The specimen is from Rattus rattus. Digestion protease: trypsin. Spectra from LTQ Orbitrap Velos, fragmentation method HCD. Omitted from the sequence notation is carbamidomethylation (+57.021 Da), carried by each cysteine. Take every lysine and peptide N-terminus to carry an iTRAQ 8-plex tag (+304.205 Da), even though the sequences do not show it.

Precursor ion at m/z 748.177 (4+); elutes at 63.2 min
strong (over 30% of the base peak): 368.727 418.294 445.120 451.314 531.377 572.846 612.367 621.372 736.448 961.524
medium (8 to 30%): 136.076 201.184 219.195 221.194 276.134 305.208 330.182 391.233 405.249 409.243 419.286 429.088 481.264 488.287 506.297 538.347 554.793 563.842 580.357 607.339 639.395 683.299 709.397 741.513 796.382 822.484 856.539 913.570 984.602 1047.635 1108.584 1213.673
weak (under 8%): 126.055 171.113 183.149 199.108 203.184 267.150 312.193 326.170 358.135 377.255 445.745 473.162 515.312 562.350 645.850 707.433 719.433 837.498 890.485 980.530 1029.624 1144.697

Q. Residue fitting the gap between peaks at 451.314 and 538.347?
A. Peak-to-peak difference 87.033; matches serine (S), residue mass 87.032.

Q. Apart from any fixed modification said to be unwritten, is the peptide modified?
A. No, there is none to report.

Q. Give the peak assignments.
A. 171.113 int(TP-CO), 199.108 int(TP), 276.134 int(FQ), 305.208 intact tag, 312.193 int(PLT), 326.170 int(PID), 358.135 int(DGAN), 368.727 y4^2, 405.249 int(PPPL), 409.243 int(PPLT), 418.294 b1, 451.314 y1, 506.297 int(PPPLT), 515.312 y7-H2O^2, 531.377 b2, 538.347 y2, 563.842 y8-H2O^2, 572.846 y8^2, 607.339 int(PPLTPT), 612.367 y9-H2O^2, 621.372 y9^2, 639.395 y3, 719.433 y4-NH3, 736.448 y4, 741.513 b4, 837.498 y5, 856.539 b5, 913.570 b6, 984.602 b7, 1029.624 y7-H2O, 1047.635 y7, 1144.697 y8, 1213.673 b9

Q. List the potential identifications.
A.
* LLPIDGANDLFFQPPPLTPTSK | confident

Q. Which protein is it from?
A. Protein O-GlcNAcase (Oga, Q8VIJ5, Rattus norvegicus), residues 692 to 713; number of other genes with the same peptide: 1.

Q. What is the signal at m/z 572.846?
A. What appears at m/z 572.846 is y8^2, namely the last 8 residues (PPLTPTSK), charge 2+.

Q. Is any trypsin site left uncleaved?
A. No missed cleavages.